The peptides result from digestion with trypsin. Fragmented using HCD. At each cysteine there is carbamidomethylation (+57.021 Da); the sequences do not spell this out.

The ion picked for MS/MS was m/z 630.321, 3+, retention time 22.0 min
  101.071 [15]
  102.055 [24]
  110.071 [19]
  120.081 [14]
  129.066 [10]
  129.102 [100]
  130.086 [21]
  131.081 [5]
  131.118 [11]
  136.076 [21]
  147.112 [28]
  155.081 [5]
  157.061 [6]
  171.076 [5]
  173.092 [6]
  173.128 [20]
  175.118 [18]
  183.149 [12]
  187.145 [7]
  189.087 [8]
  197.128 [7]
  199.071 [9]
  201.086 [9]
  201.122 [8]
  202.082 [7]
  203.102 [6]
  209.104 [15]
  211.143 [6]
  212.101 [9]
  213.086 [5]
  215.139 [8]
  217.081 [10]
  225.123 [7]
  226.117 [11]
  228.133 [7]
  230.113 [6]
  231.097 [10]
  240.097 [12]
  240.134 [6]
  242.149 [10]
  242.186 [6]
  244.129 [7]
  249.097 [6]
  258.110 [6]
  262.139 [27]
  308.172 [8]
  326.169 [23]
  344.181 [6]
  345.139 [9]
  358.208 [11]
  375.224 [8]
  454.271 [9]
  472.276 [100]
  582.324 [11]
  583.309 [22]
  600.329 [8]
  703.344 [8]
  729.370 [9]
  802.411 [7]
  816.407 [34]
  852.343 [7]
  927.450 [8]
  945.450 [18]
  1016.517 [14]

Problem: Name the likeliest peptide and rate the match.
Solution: IKTELNSSAESEQPLDK
Confidence: confident

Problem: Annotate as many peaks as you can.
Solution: 101.07 immonium Q, 102.06 immonium E, 129.10 y1-18, 130.09 y1-17, 147.11 y1, 242.19 b2, 244.13 y2-18, 262.14 y2, 326.17 PLD internal, 344.18 TEL internal, 345.14 SEQ internal, 375.22 y3, 472.28 b4, 582.32 y5-18, 583.31 y5-17, 600.33 y5, 729.37 y6, 816.41 y7, 945.45 y8

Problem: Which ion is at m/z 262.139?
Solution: Identity of m/z 262.139: y2 - the last 2 residues (DK), charge 1+.